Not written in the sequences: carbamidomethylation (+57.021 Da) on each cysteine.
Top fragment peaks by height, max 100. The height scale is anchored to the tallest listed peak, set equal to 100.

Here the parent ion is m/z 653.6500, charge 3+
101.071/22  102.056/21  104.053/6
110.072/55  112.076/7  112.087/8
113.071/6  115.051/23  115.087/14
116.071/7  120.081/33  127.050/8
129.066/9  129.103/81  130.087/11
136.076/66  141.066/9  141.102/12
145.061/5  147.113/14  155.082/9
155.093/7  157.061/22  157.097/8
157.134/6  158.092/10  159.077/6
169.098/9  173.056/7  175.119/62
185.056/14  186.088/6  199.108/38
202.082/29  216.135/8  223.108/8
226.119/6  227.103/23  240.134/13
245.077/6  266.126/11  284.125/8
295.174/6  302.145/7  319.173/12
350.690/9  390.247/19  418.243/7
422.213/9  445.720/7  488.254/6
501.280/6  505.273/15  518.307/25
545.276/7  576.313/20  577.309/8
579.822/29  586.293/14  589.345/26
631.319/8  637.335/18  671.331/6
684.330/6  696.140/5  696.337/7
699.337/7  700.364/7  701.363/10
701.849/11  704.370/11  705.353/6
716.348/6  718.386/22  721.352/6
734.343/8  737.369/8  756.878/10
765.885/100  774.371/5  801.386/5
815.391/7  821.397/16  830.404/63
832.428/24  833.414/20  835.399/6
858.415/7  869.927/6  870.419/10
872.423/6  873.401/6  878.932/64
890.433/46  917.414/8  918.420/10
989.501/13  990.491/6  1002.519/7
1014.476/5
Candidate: SNPEGAEDRAVGAQASVGSR picked at isotope +1 - 0.90
Molecular formula: C77H128N28O32
Bonds covered: 13 of 19
Source protein: BRISC and BRCA1-A complex member 1 (BABAM1, Q9NWV8)
Location: 29-48
Precursor neutral mass: 1957.928 Da (M+1 peak)
Fragment annotation:
imm(Q): 101.071
imm(E): 102.056
imm(R-NH3): 112.087
y1-NH3+: 158.092
y1+: 175.119
b2-NH3+: 185.056
b2+: 202.082
internal PEG: 284.125
y3-NH3+: 302.145
y3+: 319.173
y4+: 418.243
y5+: 505.273
y6+: 576.313
y12++: 579.822
y18+++: 586.293
y13++: 637.335
y7+: 704.370
y15++: 737.369
y16-H2O++: 756.878
y16++: 765.885
y17-H2O++: 821.397
y17++: 830.404
y9+: 832.428
y18-H2O++: 869.927
y18-NH3++: 870.419
y18++: 878.932

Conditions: The biological source of the sample is Homo sapiens. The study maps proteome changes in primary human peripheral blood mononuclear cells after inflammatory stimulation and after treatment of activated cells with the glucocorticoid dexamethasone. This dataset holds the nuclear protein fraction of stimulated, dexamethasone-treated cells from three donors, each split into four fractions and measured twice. Experimental condition: material: peripheral blood mononuclear cells; treatment: inflammatory stimulation plus dexamethasone; extract: nuclear proteins; method: Q Exactive LC-MS/MS. Protease for the digest: trypsin. MS2 fragmentation method: HCD.